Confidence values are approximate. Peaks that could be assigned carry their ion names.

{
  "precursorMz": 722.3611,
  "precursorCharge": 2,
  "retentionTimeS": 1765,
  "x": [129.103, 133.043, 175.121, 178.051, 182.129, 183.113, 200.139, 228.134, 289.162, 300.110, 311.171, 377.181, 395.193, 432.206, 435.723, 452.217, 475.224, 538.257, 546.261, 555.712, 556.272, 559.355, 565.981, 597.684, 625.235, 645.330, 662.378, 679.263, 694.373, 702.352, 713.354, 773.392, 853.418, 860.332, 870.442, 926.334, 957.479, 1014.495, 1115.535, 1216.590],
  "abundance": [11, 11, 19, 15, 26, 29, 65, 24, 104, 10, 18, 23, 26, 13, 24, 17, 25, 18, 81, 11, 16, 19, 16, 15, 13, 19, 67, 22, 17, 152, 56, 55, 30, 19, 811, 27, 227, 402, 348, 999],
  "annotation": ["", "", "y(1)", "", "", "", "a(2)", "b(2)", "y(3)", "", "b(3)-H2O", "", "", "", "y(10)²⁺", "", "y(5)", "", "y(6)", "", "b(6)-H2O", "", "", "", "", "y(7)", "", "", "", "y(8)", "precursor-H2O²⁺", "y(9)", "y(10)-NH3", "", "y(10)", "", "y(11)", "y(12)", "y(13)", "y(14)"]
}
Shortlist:
#1 QVTTGSPAGVAADGGR	99%
Modified residues: none
Calculated mass: 1442.7114 Da
Precursor mass error: -2.6 ppm
Bonds covered: 12 of 15
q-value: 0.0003
Protein match: Uncharacterized protein (CHLRE_05g242858v5, A0A2K3DSE3)
Location: 196-211

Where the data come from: The sample material stems from Chlamydomonas reinhardtii. Conditions of this sample: material: isolated lipid droplets; treatment: nitrogen starvation; genotype: abhd1-1 knockout. Enzyme: trypsin. Run on Q Exactive HF.